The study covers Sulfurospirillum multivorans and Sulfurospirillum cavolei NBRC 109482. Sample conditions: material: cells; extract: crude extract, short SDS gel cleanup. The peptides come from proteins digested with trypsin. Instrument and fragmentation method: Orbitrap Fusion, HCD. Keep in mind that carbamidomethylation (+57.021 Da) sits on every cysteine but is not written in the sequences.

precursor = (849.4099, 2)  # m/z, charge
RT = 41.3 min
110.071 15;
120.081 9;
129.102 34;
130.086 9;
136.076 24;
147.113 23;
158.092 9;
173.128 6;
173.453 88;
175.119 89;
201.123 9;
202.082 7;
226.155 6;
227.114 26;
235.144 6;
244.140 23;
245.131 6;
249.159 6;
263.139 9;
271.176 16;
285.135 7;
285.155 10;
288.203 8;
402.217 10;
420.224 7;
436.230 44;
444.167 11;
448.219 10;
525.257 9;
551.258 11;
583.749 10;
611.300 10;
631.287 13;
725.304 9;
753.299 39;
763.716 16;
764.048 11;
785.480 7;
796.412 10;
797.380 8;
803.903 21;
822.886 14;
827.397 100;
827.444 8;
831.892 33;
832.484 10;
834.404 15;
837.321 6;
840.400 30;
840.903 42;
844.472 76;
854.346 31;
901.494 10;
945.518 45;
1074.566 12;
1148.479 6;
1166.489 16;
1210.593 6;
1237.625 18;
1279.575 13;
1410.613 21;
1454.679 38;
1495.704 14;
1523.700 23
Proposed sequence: SRGCYETPGGTIMLR
Probability: 99%
PTMs: only the fixed ones
Bonds covered: 9 of 14
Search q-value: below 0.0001
Protein's organism: Sulfurospirillum multivorans
Order taken from the database: S1-R2, G3-C4, P8-T11
Fragment ions: 175.119: y1; 288.203: y2; 844.472: y8; 945.518: y9; 1074.566: y10; 1237.625: y11; 1454.679: y13; 244.140: b2; 753.299: b6; 854.346: b7; 1166.489: b11; 583.749: b11^2; 1279.575: b12; 1410.613: b13; 1523.700: b14; 158.092: y1-NH3; 271.176: y2-NH3; 402.217: y3-NH3; 827.444: y8-NH3; 797.380: y14-NH3^2; 227.114: b2-NH3; 444.167: b4-NH3; 837.321: b7-NH3; 1148.479: b11-H2O; 631.287: b12-H2O^2; 725.304: a6; 1495.704: a14; 840.400: precursor-H2O^2; 840.903: precursor-NH3^2; 245.131: internal IM; 136.076: imm. Y